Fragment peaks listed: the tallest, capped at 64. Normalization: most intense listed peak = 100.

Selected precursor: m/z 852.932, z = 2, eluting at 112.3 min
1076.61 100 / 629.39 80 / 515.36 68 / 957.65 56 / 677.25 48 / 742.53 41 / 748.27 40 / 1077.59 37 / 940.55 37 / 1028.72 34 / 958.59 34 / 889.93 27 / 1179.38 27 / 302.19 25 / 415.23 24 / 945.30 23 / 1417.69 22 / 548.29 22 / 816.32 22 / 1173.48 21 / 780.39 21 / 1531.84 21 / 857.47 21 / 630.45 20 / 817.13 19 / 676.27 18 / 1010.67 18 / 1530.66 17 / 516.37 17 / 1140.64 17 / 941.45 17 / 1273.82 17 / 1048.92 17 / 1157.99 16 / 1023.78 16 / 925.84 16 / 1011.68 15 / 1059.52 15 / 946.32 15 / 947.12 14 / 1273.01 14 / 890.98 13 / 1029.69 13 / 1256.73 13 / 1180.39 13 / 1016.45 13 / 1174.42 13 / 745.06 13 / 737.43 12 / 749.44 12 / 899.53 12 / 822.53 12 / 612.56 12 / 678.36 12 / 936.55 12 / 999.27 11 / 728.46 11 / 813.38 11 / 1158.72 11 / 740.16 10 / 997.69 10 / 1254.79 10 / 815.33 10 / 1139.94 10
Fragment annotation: b_10 (1076.61); y_6 (629.39); y_5 (515.36); y_9 (957.65); b_6 (677.25); y_7 (742.53); b_7 (748.27); b_10 isotope (1077.59); y_9-NH3 (940.55); y_10 (1028.72); y_9 isotope (958.59); b_3-H2O (302.19); b_4-H2O (415.23); b_14 (1417.69); b_5 (548.29); b_11-NH3 (1173.48); b_15 isotope (1531.84); y_6 isotope (630.45); b_15 (1530.66); y_5 isotope (516.37); y_11-NH3 (1140.64); y_9-NH3 isotope (941.45); b_10-NH3 (1059.52); y_10 isotope (1029.69); b_11-NH3 isotope (1174.42); b_7 isotope (749.44); b_6 isotope (678.36)
Plausible peptides: {"[Formyl]-GFSLDEATNLNGGLLR": "fairly confident"}
Mods: formylation on the N-terminus
Molecular formula: C73H117N21O26
Protein: Inter-alpha-trypsin inhibitor heavy chain H1 (ITIH1, P19827)
Precursor neutral mass: 1703.849 Da
Order taken from the database: G1-D5, T8-N9, G12-L14

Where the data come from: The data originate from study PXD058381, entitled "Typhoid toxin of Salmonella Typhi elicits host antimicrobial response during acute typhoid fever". Sample species: Homo sapiens. Conditions of this sample: material: blood plasma, immunodepleted of 14 abundant proteins. Enzyme used for proteolysis: trypsin. MS2 spectra: CID, acquired on LTQ Orbitrap Elite. Low-resolution MS/MS; allow 0.5 m/z on fragment masses.